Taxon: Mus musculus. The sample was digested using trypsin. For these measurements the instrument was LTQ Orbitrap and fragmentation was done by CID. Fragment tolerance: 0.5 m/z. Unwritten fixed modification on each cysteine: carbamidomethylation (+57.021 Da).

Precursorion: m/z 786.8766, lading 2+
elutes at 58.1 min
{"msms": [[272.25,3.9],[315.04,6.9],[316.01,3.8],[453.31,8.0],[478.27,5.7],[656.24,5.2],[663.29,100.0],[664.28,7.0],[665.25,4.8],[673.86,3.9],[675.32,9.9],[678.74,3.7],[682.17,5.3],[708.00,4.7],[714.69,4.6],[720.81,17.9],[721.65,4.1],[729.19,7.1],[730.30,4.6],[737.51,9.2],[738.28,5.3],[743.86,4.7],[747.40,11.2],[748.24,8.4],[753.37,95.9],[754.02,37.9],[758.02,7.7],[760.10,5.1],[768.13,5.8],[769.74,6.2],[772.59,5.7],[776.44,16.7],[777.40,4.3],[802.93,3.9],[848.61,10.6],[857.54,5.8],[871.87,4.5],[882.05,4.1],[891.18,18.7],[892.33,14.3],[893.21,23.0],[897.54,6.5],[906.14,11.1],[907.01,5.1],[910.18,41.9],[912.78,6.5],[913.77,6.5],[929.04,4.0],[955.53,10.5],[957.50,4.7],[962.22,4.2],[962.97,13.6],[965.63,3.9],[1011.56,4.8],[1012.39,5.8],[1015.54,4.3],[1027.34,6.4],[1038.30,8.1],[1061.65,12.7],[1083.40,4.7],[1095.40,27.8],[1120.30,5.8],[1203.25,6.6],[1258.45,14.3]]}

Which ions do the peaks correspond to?
272.25: y2+ +PR; 663.29: y5+ +PLT(ph); 776.44: y6+ +I; 891.18: y7+ +D; 1038.30: y8+ +F; 1095.40: y9+ +G; 1258.45: y10+ +Y; 315.04: b3+ +NSL; 478.27: b4+ +Y; 682.17: b6+ +GF; 910.18: b8+ +DI; 1120.30: b10+ +PL; 720.81: y12-H2O++; 893.21: b8-NH3+; 777.40: y6+ isotope

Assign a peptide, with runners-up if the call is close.
NSLYGFDIPLT(ph)PR
How sure: very strong

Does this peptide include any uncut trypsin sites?
Missed sites: 0.

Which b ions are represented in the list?
b3, b4, b6, b8 and b10.